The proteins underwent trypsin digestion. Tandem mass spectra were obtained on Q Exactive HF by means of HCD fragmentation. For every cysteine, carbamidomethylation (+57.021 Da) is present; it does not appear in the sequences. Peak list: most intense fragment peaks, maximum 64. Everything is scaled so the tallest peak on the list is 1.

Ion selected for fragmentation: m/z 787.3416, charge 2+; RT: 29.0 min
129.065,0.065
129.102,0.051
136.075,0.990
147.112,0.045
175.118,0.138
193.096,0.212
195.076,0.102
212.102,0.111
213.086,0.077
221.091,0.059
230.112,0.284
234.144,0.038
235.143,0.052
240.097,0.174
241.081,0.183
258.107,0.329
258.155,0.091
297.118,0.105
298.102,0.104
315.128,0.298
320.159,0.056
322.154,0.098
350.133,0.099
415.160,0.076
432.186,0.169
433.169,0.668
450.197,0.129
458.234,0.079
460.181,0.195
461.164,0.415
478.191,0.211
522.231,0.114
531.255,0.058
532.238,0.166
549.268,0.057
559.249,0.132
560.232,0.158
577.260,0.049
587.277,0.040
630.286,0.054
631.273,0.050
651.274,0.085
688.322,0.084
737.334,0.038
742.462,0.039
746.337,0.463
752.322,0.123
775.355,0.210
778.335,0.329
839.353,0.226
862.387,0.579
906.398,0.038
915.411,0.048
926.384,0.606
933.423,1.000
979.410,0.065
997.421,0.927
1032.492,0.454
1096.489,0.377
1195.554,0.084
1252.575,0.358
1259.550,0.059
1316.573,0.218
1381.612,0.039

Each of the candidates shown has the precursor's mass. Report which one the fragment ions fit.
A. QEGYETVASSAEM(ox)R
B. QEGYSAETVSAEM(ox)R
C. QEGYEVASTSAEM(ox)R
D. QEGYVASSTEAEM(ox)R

Candidate D: QEGYVASSTEAEM(ox)R. Counting the matched b and y ions gives 10 for A, 10 for B, 10 for C and 16 for D.

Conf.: near certain, 99%
Explained peaks: 175.118 = y1 +R, 322.154 = y2 +M(ox), 522.231 = y4 +AE, 651.274 = y5 +E, 752.322 = y6 +T, 839.353 = y7 +S, 926.384 = y8 +S, 997.421 = y9 +A, 1096.489 = y10 +V, 1259.550 = y11 +Y, 630.286 = y11++, 1316.573 = y12 +G, 258.107 = b2 +QE, 315.128 = b3 +G, 478.191 = b4 +Y, 577.260 = b5 +V, 258.155 = y2-CH4SO, 458.234 = y4-CH4SO, 587.277 = y5-CH4SO, 688.322 = y6-CH4SO, 775.355 = y7-CH4SO, 862.387 = y8-CH4SO, 933.423 = y9-CH4SO, 979.410 = y9-H2O, 1032.492 = y10-CH4SO, 1195.554 = y11-CH4SO, 1252.575 = y12-CH4SO, 1381.612 = y13-CH4SO, 240.097 = b2-H2O, 241.081 = b2-NH3, 297.118 = b3-H2O, 298.102 = b3-NH3, 460.181 = b4-H2O, 461.164 = b4-NH3, 559.249 = b5-H2O, 560.232 = b5-NH3, 631.273 = b6-NH3, 230.112 = a2, 450.197 = a4, 549.268 = a5, 778.335 = p-H2O++, 193.096 = int GY-CO, 221.091 = int GY, 320.159 = int GYV, 350.133 = int EGY, 136.075 = imm(Y)